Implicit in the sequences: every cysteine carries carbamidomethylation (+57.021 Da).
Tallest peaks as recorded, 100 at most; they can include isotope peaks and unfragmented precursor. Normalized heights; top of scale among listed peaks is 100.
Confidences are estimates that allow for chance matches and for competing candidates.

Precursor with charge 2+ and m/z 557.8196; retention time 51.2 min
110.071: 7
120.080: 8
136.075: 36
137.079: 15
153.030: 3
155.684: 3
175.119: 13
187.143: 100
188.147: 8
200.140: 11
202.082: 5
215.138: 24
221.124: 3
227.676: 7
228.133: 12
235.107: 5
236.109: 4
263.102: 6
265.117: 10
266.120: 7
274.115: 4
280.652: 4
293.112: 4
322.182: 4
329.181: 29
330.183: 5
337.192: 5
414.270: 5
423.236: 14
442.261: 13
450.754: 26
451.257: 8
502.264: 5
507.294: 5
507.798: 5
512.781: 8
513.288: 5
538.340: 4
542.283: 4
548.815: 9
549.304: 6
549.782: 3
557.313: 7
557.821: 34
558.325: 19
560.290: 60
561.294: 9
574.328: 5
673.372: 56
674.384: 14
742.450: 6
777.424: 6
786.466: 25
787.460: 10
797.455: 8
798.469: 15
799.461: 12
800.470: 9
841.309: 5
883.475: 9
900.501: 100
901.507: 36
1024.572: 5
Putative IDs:
1) TINLIHTFR [0.99]
Mods: none
Chemical formula: C51H83N15O13
Precursor error: -4.3 ppm
Intensity explained: 74%
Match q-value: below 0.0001
Protein: Actin-related protein 2/3 complex subunit 2 (ARPC2, O15144)
Position in protein: 240-248
Species: Homo sapiens
Observed mass: 1113.625 Da
Specificity: one end was not made by the enzyme
Order taken from the database: none
Peak annotations:
110.071 immonium H
120.080 immonium F
175.119 y1
187.143 a2
188.147 a2 isotope
200.140 int(IN-CO)
215.138 b2
228.133 int(IN)
280.652 y4^2
322.182 y2
329.181 b3
330.183 b3 isotope
337.192 y5^2
414.270 a4
423.236 y3
442.261 b4
450.754 y7^2
451.257 y7^2 isotope
507.294 y8^2
507.798 y8^2 isotope
542.283 y4-H2O
548.815 precursor-H2O^2
549.304 precursor-NH3^2
557.821 precursor^2
558.325 precursor^2 isotope
560.290 y4
561.294 y4 isotope
673.372 y5
786.466 y6
883.475 y7-NH3
900.501 y7
901.507 y7 isotope

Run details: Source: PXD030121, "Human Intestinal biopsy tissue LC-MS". This one is from Homo sapiens. Biopsy ground in liquid nitrogen, TCA/acetone precipitation, urea solubilisation, reduction/alkylation, trypsin digestion; EASY-nLC 1200 nanoflow LC, Orbitrap Exploris 480, label-free. Sample conditions: material: colon biopsy tissue; clinical group: severe ulcerative colitis; treatment: none (no infliximab history). Proteins were cut into peptides with trypsin. For these measurements the instrument was Orbitrap Exploris 480 and fragmentation was done by HCD.